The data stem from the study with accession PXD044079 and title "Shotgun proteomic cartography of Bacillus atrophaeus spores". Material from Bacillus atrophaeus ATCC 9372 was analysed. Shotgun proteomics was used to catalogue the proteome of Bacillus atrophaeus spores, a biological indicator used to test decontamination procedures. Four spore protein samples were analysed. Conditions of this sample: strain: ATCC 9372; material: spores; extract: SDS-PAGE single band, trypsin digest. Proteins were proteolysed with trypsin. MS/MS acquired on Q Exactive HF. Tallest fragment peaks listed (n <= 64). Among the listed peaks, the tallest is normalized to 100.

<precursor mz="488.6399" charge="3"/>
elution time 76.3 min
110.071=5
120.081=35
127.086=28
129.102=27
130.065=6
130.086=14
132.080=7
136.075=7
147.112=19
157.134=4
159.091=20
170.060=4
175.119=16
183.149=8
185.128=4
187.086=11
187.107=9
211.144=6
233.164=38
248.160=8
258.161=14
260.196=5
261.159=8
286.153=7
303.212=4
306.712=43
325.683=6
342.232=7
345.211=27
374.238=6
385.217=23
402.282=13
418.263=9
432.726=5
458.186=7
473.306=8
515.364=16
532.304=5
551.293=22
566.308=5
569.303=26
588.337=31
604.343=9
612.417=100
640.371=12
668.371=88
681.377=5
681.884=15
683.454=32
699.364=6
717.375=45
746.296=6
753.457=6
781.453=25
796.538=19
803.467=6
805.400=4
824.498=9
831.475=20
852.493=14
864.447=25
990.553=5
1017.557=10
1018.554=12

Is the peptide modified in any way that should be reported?
No, nothing to report.

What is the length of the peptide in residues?
13 residues long.

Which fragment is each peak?
175.119	y1
303.212	y2
402.282	y3
515.364	y4
612.417	y5
306.712	y5++
683.454	y6
342.232	y6++
796.538	y7
385.217	b3
569.303	b5
668.371	b6
781.453	b7
852.493	b8
127.086	b2-NH3++
551.293	b5-H2O
325.683	b6-H2O++
640.371	a6
753.457	a7
824.498	a8
157.134	internal-LA-CO
183.149	internal-PL-CO
185.128	internal-LA
187.107	internal-SV
211.144	internal-PL

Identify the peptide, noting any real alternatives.
#1 RIDPSVLAPLVKR (confidence 99%)
Likely also present: LFEDVNIK (2+), giving y1 147.112, y2 260.196, b2 261.159, y3 374.238, y4 473.306, y5 588.337, y6 717.375, y7 864.447